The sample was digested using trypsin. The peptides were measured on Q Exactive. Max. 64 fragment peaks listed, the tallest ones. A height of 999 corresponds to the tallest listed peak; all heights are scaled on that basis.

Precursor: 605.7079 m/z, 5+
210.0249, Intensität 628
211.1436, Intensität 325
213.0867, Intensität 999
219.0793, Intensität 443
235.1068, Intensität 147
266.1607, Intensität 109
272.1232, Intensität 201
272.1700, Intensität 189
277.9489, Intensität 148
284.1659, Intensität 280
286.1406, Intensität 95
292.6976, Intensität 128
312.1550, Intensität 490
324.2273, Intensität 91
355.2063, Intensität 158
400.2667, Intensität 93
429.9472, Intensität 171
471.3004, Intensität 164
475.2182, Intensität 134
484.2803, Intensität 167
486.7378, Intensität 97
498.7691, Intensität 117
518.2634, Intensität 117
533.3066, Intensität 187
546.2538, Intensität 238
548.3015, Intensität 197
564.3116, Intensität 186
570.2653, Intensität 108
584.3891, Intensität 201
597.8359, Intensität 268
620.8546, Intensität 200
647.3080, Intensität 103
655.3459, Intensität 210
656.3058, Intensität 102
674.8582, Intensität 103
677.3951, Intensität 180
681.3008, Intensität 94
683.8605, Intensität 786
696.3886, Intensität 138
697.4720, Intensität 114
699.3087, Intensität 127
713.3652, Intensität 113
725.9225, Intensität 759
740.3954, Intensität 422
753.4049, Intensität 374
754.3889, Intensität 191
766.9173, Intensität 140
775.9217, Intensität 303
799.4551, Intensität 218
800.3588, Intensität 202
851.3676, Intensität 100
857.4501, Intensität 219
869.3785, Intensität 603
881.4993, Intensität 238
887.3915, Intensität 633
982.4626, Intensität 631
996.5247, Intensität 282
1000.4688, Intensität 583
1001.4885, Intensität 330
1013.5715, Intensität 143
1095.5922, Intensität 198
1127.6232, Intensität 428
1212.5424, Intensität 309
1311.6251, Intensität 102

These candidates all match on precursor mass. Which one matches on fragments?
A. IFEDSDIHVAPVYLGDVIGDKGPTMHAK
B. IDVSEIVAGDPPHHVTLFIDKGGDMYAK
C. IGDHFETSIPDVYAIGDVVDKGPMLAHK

C - IGDHFETSIPDVYAIGDVVDKGPMLAHK.

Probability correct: 0.99
Fragment matches: int(IP) = 211.1436, int(PD) = 213.0867, int(YA) = 235.1068, y2-18 = 266.1607, int(GDV) = 272.1232, b3 = 286.1406, int(PDV) = 312.1550, y3 = 355.2063, int(PDVY) = 475.2182, y9^2 = 498.7691, int(PDVYA) = 546.2538, y10^2 = 548.3015, b5 = 570.2653, y11^2 = 597.8359, b12-18^2 = 647.3080, y12^2 = 655.3459, b12^2 = 656.3058, y13-18^2 = 674.8582, b6-18 = 681.3008, y13^2 = 683.8605, y6 = 696.3886, b6 = 699.3087, y14^2 = 740.3954, y7 = 753.4049, y15-18^2 = 766.9173, y15^2 = 775.9217, b7 = 800.3588, y16^2 = 857.4501, b8-18 = 869.3785, y8 = 881.4993, b8 = 887.3915, b9-18 = 982.4626, y9 = 996.5247, b9 = 1000.4688, y10 = 1095.5922, b11 = 1212.5424, b12 = 1311.6251